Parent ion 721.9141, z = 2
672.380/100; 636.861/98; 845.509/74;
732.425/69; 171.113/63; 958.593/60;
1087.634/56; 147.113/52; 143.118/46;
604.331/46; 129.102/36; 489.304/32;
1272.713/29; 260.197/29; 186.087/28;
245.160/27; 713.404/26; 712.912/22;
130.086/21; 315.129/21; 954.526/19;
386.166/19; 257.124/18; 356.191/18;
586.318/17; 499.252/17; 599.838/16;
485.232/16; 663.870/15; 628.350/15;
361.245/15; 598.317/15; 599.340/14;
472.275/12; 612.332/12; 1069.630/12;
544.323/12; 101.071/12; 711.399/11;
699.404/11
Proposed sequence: VAGQELLKN(deam)QTLK (confident)
PTMs: deamidation on N9
Calculated monoisotopic mass: 1441.8140 Da
Precursor error: -0.3 ppm
Explained intensity: 95%
Bonds covered: 11 of 12
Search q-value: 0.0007
Protein's organism: Cricetulus griseus
Observed mass: 1441.814 Da
Order not fixed by the main ion series: G3-Q4
Annotated peaks:
672.380/100 "y12(2+)"; 636.861/98 "y11(2+)"; 845.509/74 "y7";
732.425/69 "y6"; 171.113/63 "b2"; 958.593/60 "y8";
1087.634/56 "y9"; 147.113/52 "y1"; 143.118/46 "a2";
604.331/46 "y5"; 129.102/36 "y1-18"; 489.304/32 "y4";
1272.713/29 "y11"; 260.197/29 "y2"; 186.087/28 "internal GQ";
245.160/27 "?"; 713.404/26 "precursor-17(2+)"; 712.912/22 "precursor-18(2+)";
130.086/21 "y1-17"; 315.129/21 "internal GQE"; 954.526/19 "b9";
386.166/19 "internal AGQE"; 257.124/18 "internal AGQ"; 356.191/18 "b4";
586.318/17 "y5-18"; 499.252/17 "?"; 599.838/16 "y10-17(2+)";
485.232/16 "b5"; 663.870/15 "y12-17(2+)"; 628.350/15 "y11-17(2+)";
361.245/15 "y3"; 598.317/15 "b6"; 599.340/14 "y10-18(2+)";
472.275/12 "y4-17"; 612.332/12 "?"; 1069.630/12 "y9-18";
544.323/12 "y9(2+)"; 101.071/12 "immonium Q"; 711.399/11 "b7";
699.404/11 "?"

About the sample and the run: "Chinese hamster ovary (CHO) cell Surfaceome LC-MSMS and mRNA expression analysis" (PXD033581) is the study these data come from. The sample was obtained from Cricetulus griseus. The study characterises the cell surface proteome (surfaceome) of Chinese hamster ovary (CHO) production cells by cell surface capture of N-glycoproteins, combined with mRNA expression data, to find growth and survival signaling receptors and ligands. It is a descriptive inventory without experimental groups. Recorded for this sample: strain: CHO cells; material: cells; extract: cell surface capture N-glycopeptides (biotin hydrazide, streptavidin, PNGaseF release). The digest was prepared with trypsin. Acquisition instrument: Q Exactive HF-X.